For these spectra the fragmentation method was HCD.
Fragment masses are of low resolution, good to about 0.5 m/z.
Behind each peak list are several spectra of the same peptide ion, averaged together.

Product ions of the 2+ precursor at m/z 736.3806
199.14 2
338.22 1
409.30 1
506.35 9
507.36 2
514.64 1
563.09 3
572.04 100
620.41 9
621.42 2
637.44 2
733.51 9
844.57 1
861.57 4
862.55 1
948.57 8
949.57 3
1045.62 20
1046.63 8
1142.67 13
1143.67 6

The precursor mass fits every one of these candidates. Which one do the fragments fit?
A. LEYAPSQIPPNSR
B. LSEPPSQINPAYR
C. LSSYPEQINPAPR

LSEPPSQINPAYR, option B.

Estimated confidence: 0.99
Interpreted peaks:
338.22,y2
506.35,y4 or b5-H2O
563.09,y10-H2O^2
572.04,y10^2
620.41,y5
621.42,y5 iso1
733.51,y6
861.57,y7
862.55,y7 iso1
1045.62,y9
1142.67,y10
1143.67,y10 iso1